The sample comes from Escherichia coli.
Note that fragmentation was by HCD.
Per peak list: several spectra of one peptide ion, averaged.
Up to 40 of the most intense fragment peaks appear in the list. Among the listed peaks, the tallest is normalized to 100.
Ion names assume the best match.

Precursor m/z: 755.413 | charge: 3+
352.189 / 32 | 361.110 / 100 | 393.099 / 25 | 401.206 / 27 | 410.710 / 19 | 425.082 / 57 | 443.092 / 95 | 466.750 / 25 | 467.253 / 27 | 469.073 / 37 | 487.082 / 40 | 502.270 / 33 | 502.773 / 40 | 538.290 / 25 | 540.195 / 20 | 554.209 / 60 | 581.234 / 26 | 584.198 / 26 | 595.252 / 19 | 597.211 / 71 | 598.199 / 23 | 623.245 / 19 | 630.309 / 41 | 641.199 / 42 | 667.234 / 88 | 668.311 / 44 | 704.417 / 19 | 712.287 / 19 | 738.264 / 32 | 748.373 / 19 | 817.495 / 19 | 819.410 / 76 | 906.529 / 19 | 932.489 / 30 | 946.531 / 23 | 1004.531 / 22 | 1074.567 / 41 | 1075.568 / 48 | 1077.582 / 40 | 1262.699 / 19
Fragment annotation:
y6 704.417
y7 817.495
y8 946.531
y9 1077.582
b6 748.373
b7 819.410
b8 932.489
b8++ 466.750
b9++ 502.270
b10 1074.567
b7-H2O++ 401.206
b8++ isotope 467.253
b9++ isotope 502.773
b10 isotope 1075.568
Peptide call: RQTFNTAIAAIMELMNKLAK
Confidence in the match: fairly confident
PTMs: none | Chemical formula: C99H170N28O28S2 | Share of listed intensity explained: 31% | Bonds covered: 9 of 19 | From protein: Leucine--tRNA ligase (leuS, P07813) | Species: Escherichia coli